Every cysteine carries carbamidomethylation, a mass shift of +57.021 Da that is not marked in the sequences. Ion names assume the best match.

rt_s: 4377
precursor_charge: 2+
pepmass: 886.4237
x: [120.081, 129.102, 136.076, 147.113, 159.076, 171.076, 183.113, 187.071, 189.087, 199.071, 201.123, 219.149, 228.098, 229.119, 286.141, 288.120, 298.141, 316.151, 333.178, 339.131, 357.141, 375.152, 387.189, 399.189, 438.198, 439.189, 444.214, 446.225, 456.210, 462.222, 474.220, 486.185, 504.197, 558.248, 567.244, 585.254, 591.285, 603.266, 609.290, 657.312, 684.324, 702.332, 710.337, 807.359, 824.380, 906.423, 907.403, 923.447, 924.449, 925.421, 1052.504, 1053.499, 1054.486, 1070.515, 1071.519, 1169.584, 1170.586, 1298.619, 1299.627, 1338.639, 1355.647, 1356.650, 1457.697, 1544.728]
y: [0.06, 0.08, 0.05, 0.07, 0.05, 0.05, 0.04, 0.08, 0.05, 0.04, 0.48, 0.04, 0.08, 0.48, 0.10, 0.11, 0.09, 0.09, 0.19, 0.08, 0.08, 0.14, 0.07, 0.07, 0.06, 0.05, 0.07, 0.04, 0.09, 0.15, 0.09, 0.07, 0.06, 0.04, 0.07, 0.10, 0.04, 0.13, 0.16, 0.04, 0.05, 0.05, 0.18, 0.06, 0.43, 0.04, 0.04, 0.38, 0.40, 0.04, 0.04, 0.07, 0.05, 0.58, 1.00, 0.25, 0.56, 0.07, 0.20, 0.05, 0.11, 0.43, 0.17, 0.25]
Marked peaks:
147.11: y1 +K
333.18: y3 +GE
462.22: y4 +E
609.29: y5 +F
710.34: y6 +T
824.38: y7 +N
923.45: y8 +V
1070.52: y9 +F
1169.58: y10 +V
1298.62: y11 +E
1355.65: y12 +G
229.12: b2 +VE
316.15: b3 +S
474.22: b5 +TG
603.27: b6 +E
702.33: b7 +V
129.10: y1-H2O
444.21: y4-H2O
807.36: y7-NH3
906.42: y8-NH3
1052.50: y9-H2O
1053.50: y9-NH3
298.14: b3-H2O
399.19: b4-H2O
456.21: b5-H2O
585.25: b6-H2O
684.32: b7-H2O
201.12: a2
446.23: a5
159.08: internal TG
171.08: internal ST-H2O
187.07: internal GE
189.09: internal ST
286.14: internal GEV
288.12: internal TGE
375.15: internal ESTG
387.19: internal TGEV
120.08: immonium F
924.45: y8 isotope
Ranking:
1. VESTGEVFVNTFEGEK (99%)
Modifications: none
Molecular formula: C78H118N18O29
Precursor error: +0.9 ppm
Cleavages seen: 13 of 15
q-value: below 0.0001
Protein: peptidylprolyl isomerase (KIW84_070097, A0A9D4ZTX9)
Taxon: Pisum sativum
Measured neutral mass: 1770.833 Da
Residues the ladder does not order: V1-E2, G14-E15

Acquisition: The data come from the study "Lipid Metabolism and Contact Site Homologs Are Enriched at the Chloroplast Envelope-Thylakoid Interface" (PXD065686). This one is from Lathyrus oleraceus. The sample: material: chloroplast membrane fraction; extract: sucrose gradient membrane fraction, in-gel tryptic digest. Protease for the digest: trypsin. The mass spectrometer was Orbitrap Eclipse.